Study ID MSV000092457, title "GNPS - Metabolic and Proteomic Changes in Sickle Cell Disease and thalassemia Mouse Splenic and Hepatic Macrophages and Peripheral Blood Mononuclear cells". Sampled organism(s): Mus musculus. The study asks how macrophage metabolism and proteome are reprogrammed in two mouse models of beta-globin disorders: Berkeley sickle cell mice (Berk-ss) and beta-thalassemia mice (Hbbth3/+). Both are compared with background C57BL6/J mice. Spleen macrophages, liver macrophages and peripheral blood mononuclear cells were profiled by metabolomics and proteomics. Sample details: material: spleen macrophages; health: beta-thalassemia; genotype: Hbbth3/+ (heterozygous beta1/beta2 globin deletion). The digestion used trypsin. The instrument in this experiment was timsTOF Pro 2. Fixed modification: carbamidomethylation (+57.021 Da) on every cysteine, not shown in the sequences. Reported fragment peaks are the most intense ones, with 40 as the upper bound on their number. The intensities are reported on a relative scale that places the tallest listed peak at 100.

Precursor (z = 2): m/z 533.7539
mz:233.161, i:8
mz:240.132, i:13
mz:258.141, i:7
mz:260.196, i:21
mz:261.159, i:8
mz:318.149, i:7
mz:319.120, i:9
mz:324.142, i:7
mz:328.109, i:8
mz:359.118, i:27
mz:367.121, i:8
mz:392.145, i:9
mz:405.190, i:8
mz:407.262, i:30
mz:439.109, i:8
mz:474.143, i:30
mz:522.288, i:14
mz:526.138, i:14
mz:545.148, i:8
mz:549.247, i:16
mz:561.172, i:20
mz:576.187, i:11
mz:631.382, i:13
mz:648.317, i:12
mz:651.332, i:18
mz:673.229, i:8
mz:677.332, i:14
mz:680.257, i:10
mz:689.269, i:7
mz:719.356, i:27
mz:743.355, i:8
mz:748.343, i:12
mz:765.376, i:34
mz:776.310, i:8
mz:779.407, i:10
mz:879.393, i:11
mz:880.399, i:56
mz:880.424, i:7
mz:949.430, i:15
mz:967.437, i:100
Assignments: 260.196 y2 +LK | 407.262 y3 +F | 522.288 y4 +D | 651.332 y5 +E | 765.376 y6 +N | 880.399 y7 +D | 967.437 y8 +S | 748.343 y6-NH3 | 949.430 y8-H2O | 261.159 int(FL) | 359.118 int(DNE) | 392.145 int(EDF) | 474.143 int(DNED)
Candidates, best first:
* VSDNEDFLK, 99%
Molecular formula: C46H71N11O18; Theoretical neutral mass: 1065.4979 Da; Error: -4.3 ppm; Bonds covered: 7 of 8; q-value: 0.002; Protein match: Protein-arginine deiminase type-4 (Padi4, Q9Z183); Location: 313-321; Order not fixed by the main ion series: L8-K9